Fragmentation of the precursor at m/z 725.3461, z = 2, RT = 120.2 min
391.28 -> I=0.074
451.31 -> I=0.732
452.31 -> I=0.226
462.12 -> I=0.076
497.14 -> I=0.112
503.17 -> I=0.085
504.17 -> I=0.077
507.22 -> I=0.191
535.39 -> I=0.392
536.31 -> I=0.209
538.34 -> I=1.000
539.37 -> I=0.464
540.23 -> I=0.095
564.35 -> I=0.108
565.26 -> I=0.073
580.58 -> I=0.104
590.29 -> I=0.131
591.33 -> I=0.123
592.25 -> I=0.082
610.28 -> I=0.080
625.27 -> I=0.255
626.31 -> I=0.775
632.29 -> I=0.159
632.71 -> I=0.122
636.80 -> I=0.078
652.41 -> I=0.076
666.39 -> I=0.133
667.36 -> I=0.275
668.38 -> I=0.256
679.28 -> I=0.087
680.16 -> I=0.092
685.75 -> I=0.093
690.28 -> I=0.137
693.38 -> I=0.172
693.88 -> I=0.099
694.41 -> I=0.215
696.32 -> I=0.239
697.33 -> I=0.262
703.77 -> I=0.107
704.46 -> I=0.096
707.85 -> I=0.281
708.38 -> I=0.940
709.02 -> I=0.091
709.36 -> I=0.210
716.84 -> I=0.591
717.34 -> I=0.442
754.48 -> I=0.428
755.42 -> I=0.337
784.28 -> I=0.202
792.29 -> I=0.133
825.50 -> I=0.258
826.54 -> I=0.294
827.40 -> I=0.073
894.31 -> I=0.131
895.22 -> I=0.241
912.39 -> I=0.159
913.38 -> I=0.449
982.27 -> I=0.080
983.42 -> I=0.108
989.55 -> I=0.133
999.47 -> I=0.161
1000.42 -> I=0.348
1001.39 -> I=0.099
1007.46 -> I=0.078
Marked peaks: 451.31 = y1, 538.34 = y2, 667.36 = y3, 754.48 = y4, 825.50 = y5, 462.12 = b4, 625.27 = b5, 696.32 = b6, 912.39 = b8, 999.47 = b9, 679.28 = b6-NH3, 894.31 = b8-H2O, 716.84 = parent-H2O(2+), 452.31 = y1 isotope, 539.37 = y2 isotope
Possible identities:
* DAM[+15.9949]QYASESK[+304.2071] [99%]
Elemental formula: C54[13C]7H97N13[15N]2O23S | Calculated monoisotopic mass: 1448.6778 Da | Mass error: -0.1 ppm | Explained intensity: 35% | Bonds covered: 6 of 9 | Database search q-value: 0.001 | Organism: Homo sapiens | Order not fixed by the main ion series: D1-Q4

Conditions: The specimen is from Homo sapiens. Sample conditions: strain: Ramos; material: cells; extract: streptavidin enrichment of probe-labelled proteins (protein-directed ABPP); method: TMT multiplex, MS3, Orbitrap; multiplexed conditions: DMSO or competitors FWG-1A, FWG-1B, FWG-2A, FWG-2B (50 µM, 3 h) followed by alkyne probes FWG-3A, FWG-3B, FWG-4A, FWG-4B (10 µM, 1 h); fraction: 02. Proteolytic enzyme: trypsin. Fragmentation was carried out by CID. Expect fragment mass errors of up to 0.5 m/z.